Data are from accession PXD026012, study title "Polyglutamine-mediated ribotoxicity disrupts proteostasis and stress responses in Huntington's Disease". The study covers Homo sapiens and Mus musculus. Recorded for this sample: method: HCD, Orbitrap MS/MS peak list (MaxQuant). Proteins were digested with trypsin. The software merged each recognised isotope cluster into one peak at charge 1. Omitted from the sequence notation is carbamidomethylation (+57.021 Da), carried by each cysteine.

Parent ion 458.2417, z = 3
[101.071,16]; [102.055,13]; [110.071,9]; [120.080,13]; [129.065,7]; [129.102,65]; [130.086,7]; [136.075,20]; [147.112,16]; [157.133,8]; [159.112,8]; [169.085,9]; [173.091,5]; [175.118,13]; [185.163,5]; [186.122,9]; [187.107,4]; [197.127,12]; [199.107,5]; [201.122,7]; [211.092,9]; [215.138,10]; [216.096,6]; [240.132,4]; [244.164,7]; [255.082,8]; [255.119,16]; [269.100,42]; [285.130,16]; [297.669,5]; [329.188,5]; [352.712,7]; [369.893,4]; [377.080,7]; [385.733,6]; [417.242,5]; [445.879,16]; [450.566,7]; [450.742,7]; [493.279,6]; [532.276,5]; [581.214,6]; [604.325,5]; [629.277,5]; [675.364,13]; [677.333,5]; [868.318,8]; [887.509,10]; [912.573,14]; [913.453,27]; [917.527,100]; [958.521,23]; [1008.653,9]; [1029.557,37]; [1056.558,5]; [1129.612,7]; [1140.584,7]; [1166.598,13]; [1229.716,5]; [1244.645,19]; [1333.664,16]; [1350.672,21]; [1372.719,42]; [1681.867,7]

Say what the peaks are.
- y1, 175.118
- y6 2+, 329.188
- y7 2+, 385.733
- y9, 958.521
- y10, 1029.557
- y12, 1244.645
- b2, 129.065
- b3, 216.096
- y11-NH3, 1140.584
- a2, 101.071

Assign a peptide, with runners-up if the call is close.
GASQAGMLAPGTRR (prob. 0.99)

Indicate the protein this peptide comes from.
Calponin-3 (CNN3, Q15417, Homo sapiens), residues 213 to 226 (not unique: other genes encoding it, 1).